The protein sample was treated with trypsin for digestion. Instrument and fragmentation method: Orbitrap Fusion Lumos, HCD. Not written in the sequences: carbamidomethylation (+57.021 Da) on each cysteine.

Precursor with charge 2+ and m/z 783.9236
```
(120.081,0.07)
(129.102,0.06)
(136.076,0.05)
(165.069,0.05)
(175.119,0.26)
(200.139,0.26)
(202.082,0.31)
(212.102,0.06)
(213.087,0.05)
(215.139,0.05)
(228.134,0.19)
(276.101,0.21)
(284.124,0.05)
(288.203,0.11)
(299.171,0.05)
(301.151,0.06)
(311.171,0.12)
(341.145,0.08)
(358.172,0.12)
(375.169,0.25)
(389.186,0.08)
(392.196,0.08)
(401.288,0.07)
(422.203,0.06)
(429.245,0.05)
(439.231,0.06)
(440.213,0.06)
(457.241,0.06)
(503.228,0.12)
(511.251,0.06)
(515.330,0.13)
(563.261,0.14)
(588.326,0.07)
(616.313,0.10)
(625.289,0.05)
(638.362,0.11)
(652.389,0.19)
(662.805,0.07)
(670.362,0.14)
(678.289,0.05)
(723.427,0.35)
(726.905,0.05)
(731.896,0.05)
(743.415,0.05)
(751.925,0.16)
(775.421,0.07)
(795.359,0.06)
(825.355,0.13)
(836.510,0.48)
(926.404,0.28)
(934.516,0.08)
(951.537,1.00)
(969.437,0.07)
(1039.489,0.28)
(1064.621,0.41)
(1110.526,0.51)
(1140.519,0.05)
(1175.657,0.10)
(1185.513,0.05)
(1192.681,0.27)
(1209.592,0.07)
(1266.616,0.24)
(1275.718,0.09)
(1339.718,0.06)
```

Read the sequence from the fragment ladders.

The neutral mass is 1565.833 Da for the 2+ precursor at m/z 783.9236.

In the y series, reading runs from the C-terminus and begins at water plus a proton (19.018):
y1 175.119: +156.101 = R
y2 288.203: +113.084 = L/I
y3 401.288: +113.085 = L/I
y4 515.330: +114.042 = N
y5 652.389: +137.059 = H
y6 723.427: +71.038 = A
y7 836.510: +113.083 = L/I
y8 951.537: +115.027 = maybe D
y9 1064.621: +113.084 = L/I
y10 1192.681: +128.060 = Q
y11 1339.718: +147.037 = M(+15.99)
Spacing between the final y ion and MH+: 227.12 = a gap consistent with A + R, or L/I + N, or Q + V

The b-ion series, read from the N-terminus, with a start of 1.007 (one proton):
b2 228.134: +227.127 = a gap consistent with A + R, or L/I + N, or Q + V
b3 375.169: +147.035 = M(+15.99)
b4 503.228: +128.059 = Q
b5 616.313: +113.085 = L/I

Partial sequence: [227.127]M(ox)QL[115.027]LAHNLLR. L stands for leucine or isoleucine, which have the same mass.

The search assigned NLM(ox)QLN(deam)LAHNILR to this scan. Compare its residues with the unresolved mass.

Gap 227.127 -> NL (227.127)
Gap 115.027 -> N(deam) (115.027)
Its calculated mass is 1565.835 Da, and the precursor gives 1565.833.

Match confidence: firm
Annotated peaks:
175.119: y1
200.139: a2
228.134: b2
276.101: internal M(ox)Q
288.203: y2
311.171: b3-CH4SO
375.169: b3
389.186: internal LM(ox)Q
401.288: y3
439.231: b4-CH4SO
503.228: b4
515.330: y4
588.326: y10-NH3 2+
616.313: b5
638.362: y11-CH4SO 2+
652.389: y5
670.362: y11 2+
723.427: y6
726.905: y12 2+
751.925: precursor-CH4SO 2+
836.510: y7
934.516: y8-NH3
951.537: y8
1064.621: y9
1175.657: y10-NH3
1192.681: y10
1275.718: y11-CH4SO
1339.718: y11